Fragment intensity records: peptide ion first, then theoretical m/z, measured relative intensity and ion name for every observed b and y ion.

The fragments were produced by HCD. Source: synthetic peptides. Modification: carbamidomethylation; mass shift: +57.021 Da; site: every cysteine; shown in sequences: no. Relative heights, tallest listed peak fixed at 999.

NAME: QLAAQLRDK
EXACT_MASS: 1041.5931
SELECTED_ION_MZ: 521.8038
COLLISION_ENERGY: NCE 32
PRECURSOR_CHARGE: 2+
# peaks
147.113: 120 y1
242.150: 180 b2
262.140: 40 y2
313.187: 100 b3
330.195: 40 y5²⁺
365.714: 150 y6²⁺
384.224: 30 b4
391.238: 20 b7²⁺
401.233: 210 y7²⁺
418.241: 120 y3
448.751: 300 b8²⁺
457.775: 80 y8²⁺
512.283: 170 b5
531.325: 280 y4
659.383: 280 y5
730.421: 420 y6
801.458: 999 y7
896.495: 30 b8
914.542: 100 y8
//

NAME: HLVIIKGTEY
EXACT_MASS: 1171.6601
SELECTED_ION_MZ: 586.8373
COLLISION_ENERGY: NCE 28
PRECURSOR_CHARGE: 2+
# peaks
182.081: 100 y1
251.150: 999 b2
311.124: 30 y2
350.219: 220 b3
431.779: 40 b8²⁺
463.303: 180 b4
469.193: 20 y4
496.300: 160 b9²⁺
576.387: 170 b5
597.288: 230 y5
704.482: 40 b6
710.372: 140 y6
761.503: 20 b7
823.456: 250 y7
862.551: 20 b8
922.524: 749 y8
991.594: 20 b9
1035.609: 180 y9
//

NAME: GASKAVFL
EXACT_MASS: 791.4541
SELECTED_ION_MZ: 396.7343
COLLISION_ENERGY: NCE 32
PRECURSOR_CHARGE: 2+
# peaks
129.066: 230 b2
132.102: 999 y1
216.098: 50 b3
279.170: 400 y2
344.193: 160 b4
368.224: 50 y7²⁺
415.230: 529 b5
514.298: 759 b6
577.371: 50 y5
661.367: 180 b7
664.403: 140 y6
//

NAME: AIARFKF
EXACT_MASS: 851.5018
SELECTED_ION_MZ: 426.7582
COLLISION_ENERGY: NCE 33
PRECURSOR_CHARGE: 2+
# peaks
166.086: 170 y1
185.128: 110 b2
294.181: 40 y2
391.240: 80 y6²⁺
412.267: 100 b4
441.250: 20 y3
559.335: 30 b5
597.351: 50 y4
668.388: 999 y5
687.430: 180 b6
781.472: 120 y6
//

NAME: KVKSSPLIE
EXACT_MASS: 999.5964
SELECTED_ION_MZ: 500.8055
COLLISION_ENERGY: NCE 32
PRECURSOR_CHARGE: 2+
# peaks
148.060: 310 y1
228.171: 20 b2
261.145: 370 y2
314.195: 70 b6²⁺
356.266: 40 b3
370.737: 330 b7²⁺
427.279: 140 b8²⁺
471.281: 40 y4
530.330: 70 b5
627.382: 40 b6
740.466: 999 b7
773.440: 50 y7
853.551: 180 b8
872.509: 50 y8
//

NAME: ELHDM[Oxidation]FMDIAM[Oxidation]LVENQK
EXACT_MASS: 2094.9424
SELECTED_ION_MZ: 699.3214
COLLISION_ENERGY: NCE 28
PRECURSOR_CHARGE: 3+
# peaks
147.113: 200 y1
243.134: 380 b2
275.171: 30 y2
380.193: 50 b3
389.214: 330 y3
439.226: 220 y7²⁺
474.745: 160 y8²⁺
518.199: 160 b8²⁺
518.257: 579 y4
574.741: 180 b9²⁺
610.260: 460 b10²⁺
617.325: 999 y5
683.777: 310 b11²⁺
730.409: 889 y6
789.324: 250 b6
877.445: 779 y7
920.364: 110 b7
948.482: 649 y8
1148.475: 370 b9
1219.512: 260 b10
1366.548: 60 b11
//

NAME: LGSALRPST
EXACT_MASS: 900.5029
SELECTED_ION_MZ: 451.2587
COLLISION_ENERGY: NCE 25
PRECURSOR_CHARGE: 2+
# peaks
120.066: 110 y1
171.113: 390 b2
207.098: 10 y2
258.145: 160 b3
287.171: 20 y5²⁺
304.150: 180 y3
322.690: 10 y6²⁺
329.182: 120 b4
366.206: 110 y7²⁺
391.730: 40 b8²⁺
394.717: 20 y8²⁺
460.251: 320 y4
573.336: 989 y5
598.367: 190 b6
644.373: 300 y6
731.405: 749 y7
782.452: 50 b8
788.426: 999 y8
//

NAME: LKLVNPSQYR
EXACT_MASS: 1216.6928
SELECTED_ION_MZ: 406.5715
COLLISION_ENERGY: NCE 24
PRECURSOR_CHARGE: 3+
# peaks
175.119: 80 y1
242.186: 120 b2
284.694: 40 b5²⁺
325.666: 999 y5²⁺
333.221: 90 b6²⁺
338.182: 210 y2
355.270: 60 b3
376.737: 20 b7²⁺
382.688: 40 y6²⁺
454.339: 160 b4
466.241: 969 y3
552.812: 130 y9²⁺
553.273: 529 y4
568.382: 310 b5
650.326: 699 y5
752.466: 20 b7
764.369: 50 y6
863.437: 20 y7
//

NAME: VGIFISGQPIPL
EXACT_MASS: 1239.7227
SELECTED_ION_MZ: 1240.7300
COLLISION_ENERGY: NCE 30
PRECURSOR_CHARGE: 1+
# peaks
229.155: 999 y2
270.181: 250 b3
417.250: 480 b4
439.292: 120 y4
530.334: 280 b5
567.350: 40 y5
617.366: 70 b6
674.387: 70 b7
802.446: 350 b8
899.499: 240 b9
1012.583: 110 b10
//

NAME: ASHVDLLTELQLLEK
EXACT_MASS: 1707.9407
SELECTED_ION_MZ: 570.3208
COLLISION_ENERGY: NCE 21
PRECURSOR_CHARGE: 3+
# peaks
147.113: 250 y1
276.155: 440 y2
296.135: 30 b3
312.161: 40 b6²⁺
315.695: 80 y5²⁺
368.703: 270 b7²⁺
372.237: 290 y6²⁺
389.239: 300 y3
395.204: 40 b4
419.227: 380 b8²⁺
436.758: 120 y7²⁺
483.748: 350 b9²⁺
487.282: 919 y8²⁺
502.324: 460 y4
510.231: 90 b5
540.290: 250 b10²⁺
543.824: 50 y9²⁺
604.320: 310 b11²⁺
623.315: 979 b6
630.382: 969 y5
660.862: 340 b12²⁺
717.404: 100 b13²⁺
736.399: 919 b7
743.466: 999 y6
781.925: 60 b14²⁺
837.446: 210 b8
872.509: 659 y7
966.489: 390 b9
973.556: 689 y8
1079.573: 60 b10
1207.632: 50 b11
1320.716: 20 b12
//

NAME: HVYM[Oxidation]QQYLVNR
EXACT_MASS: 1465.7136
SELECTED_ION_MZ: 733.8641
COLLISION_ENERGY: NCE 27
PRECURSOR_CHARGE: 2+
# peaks
175.119: 50 y1
237.135: 999 b2
289.162: 110 y2
388.230: 80 y3
400.198: 100 b3
501.314: 70 y4
534.269: 20 y8²⁺
547.233: 50 b4
615.800: 30 y9²⁺
664.378: 100 y5
665.335: 60 y10²⁺
675.292: 30 b5
792.436: 70 y6
803.350: 40 b6
920.495: 100 y7
966.414: 50 b7
1067.530: 110 y8
1079.498: 50 b8
1178.566: 50 b9
1230.594: 789 y9
1292.609: 20 b10
1329.662: 100 y10
//

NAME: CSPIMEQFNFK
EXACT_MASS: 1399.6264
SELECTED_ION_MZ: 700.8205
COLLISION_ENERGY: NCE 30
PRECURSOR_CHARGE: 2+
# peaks
147.113: 100 y1
248.070: 300 b2
294.181: 110 y2
345.123: 80 b3
408.224: 150 y3
458.207: 80 b4
555.293: 170 y4
577.289: 599 y9²⁺
683.351: 160 y5
812.394: 340 y6
943.434: 999 y7
1056.518: 220 y8
1153.571: 799 y9
1240.603: 20 y10
//

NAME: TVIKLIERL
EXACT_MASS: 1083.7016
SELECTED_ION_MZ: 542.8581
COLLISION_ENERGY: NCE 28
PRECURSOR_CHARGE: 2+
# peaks
132.102: 120 y1
201.123: 719 b2
288.203: 80 y2
314.207: 260 b3
386.258: 400 y6²⁺
417.246: 140 y3
442.302: 50 b4
442.800: 939 y7²⁺
477.311: 160 b8²⁺
492.334: 160 y8²⁺
530.330: 470 y4
555.386: 160 b5
643.414: 999 y5
668.471: 40 b6
771.509: 859 y6
884.593: 739 y7
//